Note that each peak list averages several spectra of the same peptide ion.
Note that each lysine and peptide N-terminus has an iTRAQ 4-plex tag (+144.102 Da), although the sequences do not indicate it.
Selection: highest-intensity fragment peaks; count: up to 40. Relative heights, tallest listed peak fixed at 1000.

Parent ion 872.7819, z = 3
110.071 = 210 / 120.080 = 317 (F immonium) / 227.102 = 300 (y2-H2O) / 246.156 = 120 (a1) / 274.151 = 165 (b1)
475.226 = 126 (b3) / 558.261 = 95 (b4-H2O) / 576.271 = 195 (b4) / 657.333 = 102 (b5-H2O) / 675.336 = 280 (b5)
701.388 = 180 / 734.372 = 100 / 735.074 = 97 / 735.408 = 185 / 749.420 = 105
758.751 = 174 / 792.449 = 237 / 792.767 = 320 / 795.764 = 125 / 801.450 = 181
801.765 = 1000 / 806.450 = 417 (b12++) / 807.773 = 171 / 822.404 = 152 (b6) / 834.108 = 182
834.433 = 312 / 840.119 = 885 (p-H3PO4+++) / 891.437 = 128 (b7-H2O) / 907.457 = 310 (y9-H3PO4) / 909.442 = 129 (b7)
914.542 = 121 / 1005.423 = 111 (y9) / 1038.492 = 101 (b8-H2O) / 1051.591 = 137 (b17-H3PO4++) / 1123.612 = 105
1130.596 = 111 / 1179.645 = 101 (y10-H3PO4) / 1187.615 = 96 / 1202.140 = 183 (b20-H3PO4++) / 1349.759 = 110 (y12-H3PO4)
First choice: ESNTVFSFLGLKPRPAS[+79.9663]TAEP
Match confidence: favoured
Close rivals: ESNTVFSFLGLKPRPAST[+79.9663]AEP, outside chance
The doubt is over which residue is modified.

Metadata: Biological source: Mus musculus. Fragmentation technique: HCD.